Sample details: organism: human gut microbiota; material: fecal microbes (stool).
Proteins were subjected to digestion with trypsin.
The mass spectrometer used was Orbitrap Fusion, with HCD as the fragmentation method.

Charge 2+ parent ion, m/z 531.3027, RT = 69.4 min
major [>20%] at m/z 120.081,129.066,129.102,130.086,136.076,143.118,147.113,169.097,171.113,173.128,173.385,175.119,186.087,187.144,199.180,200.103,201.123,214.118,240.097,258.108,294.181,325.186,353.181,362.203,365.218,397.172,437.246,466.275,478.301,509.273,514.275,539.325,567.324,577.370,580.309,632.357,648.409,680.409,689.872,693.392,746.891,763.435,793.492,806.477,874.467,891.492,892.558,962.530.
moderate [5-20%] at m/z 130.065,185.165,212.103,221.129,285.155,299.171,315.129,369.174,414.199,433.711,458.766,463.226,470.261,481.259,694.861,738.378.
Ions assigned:
147.11	y1 +K
294.18	y2 +F
365.22	y3 +A
478.30	y4 +I
577.37	y5 +V
648.41	y6 +A
763.44	y7 +D
891.49	y8 +Q
962.53	y9 +A
171.11	b2 +VA
299.17	b3 +Q
414.20	b4 +D
129.10	y1-H2O
130.09	y1-NH3
874.47	y8-NH3
437.25	y8-H2O 2+
397.17	b4-NH3
143.12	a2
315.13	internal AQD
120.08	imm F
Best match: VAQDAVIAFK 99%
Formula: C49H80N12O14
Precursor error: -0.8 ppm
Measured neutral mass: 1060.591 Da
Stretches of unproven order: none
Probable second peptide in the scan: VNDGEGQVLLTYKR (3+, m/z 531.29): y1 175.12, b2 214.12, y3 466.28, y4 567.32, y5 680.41, y6 793.49, y7 892.56